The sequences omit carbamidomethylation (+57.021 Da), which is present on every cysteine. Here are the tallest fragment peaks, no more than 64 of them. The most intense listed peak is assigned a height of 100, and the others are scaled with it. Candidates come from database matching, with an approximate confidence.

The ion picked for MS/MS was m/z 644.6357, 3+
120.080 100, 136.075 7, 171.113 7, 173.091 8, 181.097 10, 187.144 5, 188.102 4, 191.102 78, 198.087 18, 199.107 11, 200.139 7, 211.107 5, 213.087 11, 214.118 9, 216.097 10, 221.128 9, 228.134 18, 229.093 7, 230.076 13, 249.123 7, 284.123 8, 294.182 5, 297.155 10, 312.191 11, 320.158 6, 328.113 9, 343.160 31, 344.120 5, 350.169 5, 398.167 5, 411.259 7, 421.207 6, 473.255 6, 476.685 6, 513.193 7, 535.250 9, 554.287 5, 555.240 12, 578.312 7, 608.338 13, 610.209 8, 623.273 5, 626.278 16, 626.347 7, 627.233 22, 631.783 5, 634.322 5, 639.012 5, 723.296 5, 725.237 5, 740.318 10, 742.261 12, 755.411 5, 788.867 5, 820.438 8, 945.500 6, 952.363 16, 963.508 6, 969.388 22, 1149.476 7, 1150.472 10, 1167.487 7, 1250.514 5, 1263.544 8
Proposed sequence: INDPDANNDPTLVNTFTA
Conf.: 0.90
Mods: none
Formula: C82H126N22O32
Theoretical neutral mass: 1930.8908 Da
Mass error: -2.9 ppm
Intensity explained: 82%
Bond coverage: 8 of 17
Taxon: Nitrososphaera viennensis
Stretches of unproven order: I1-N2, P4-D5, N8-D9, P10-T11, L12-F16, T17-A18
What each peak is: 120.080 = imm. F | 191.102 = y2 | 343.160 = b3 | 627.233 = int PDANND | 969.388 = b9 | 228.134 = b2 | 198.087 = int NT-18 | 952.363 = b9-17 | 626.278 = b6 | 230.076 = int ND | 555.240 = b5 | 213.087 = int DP | 312.191 = int PTL | 199.107 = int PT | 216.097 = int NT | 740.318 = b7 | 1150.472 = b11-18 isotope | 181.097 = int PT-18 | 328.113 = int DPD | 535.250 = y5-18 | 221.128 = int TF-28 | 214.118 = int VN | 173.091 = y2-18 | 284.123 = int PDA | 1263.544 = b12-17 | 229.093 = int NN | 626.347 = int PTLVNT | 1149.476 = b11-18 | 171.113 = int PT-28 | 411.259 = int PTLV | 1167.487 = b11 | 249.123 = int TF | 200.139 = a2 | 963.508 = y9 | 421.207 = y4-18 | 320.158 = y3-18 | 945.500 = y9-18 | 350.169 = int TFT | 211.107 = b2-17 | 634.322 = y6-18 | 398.167 = int PDAN | 344.120 = int NND | 294.182 = int PTL-18 | 723.296 = b7-17 | 188.102 = int NT-28

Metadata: Source organism: Nitrososphaera viennensis EN76. The sample: strain: EN76; material: membrane protein complex (ammonia monooxygenase band); treatment: DSSO cross-linking; medium: freshwater medium with ammonium chloride and pyruvate, continuous culture; extract: DDM membrane extract, BN-PAGE band 7. The peptides result from digestion with trypsin. The instrument in this experiment was Q Exactive HF; ions were fragmented by HCD.